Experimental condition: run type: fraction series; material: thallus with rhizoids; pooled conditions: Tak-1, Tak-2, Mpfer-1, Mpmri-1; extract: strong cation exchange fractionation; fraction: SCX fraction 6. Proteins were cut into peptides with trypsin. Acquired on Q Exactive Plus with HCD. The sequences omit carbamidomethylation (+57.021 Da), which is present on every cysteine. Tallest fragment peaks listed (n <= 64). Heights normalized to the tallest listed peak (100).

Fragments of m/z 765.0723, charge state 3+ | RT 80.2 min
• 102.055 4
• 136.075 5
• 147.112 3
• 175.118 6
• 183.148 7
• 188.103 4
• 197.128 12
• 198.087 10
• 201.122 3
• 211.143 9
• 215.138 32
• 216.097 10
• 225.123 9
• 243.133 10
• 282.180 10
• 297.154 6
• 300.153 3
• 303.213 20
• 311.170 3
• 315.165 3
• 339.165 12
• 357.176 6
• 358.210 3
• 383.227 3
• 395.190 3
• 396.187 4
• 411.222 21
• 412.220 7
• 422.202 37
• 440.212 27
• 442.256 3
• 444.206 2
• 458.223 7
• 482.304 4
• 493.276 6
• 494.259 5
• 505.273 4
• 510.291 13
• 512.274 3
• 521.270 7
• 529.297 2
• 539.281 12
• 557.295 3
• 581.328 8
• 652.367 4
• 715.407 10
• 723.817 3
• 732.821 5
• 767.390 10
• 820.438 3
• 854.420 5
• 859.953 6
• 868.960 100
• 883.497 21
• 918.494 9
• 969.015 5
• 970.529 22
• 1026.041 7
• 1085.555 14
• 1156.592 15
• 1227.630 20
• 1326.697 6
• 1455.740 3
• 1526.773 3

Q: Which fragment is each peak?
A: 175.118 y1, 303.213 y2, 505.273 y4, 715.407 y6, 358.210 y6(2+), 883.497 y8, 442.256 y8(2+), 970.529 y9, 1085.555 y10, 1156.592 y11, 1227.630 y12, 1326.697 y13, 1455.740 y14, 1526.773 y15, 820.438 y16(2+), 868.960 y17(2+), 918.494 y18(2+), 969.015 y19(2+), 1026.041 y20(2+), 243.133 b2, 357.176 b3, 458.223 b4, 557.295 b5, 859.953 y17-H2O(2+), 225.123 b2-H2O, 339.165 b3-H2O, 440.212 b4-H2O, 539.281 b5-H2O, 102.055 a1, 215.138 a2, 529.297 a5, 183.148 internal PL-CO, 188.103 internal NT-CO, 197.128 internal VP, 198.087 internal NT-H2O, 201.122 internal TV, 211.143 internal PL, 216.097 internal NT, 282.180 internal PLA, 297.154 internal NTV-H2O, 300.153 internal AEV, 315.165 internal NTV, 411.222 internal PLAE, 412.220 internal NTVP, 510.291 internal PLAEV, 581.328 internal PLAEVA

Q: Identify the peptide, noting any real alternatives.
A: ELNTVPLAEVAADSPAPISDKR
Match confidence: confident

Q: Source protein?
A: threonine synthase (AXG93_4031s1270, A0A176WG16), residues 73 to 94 (shared; other genes: 1).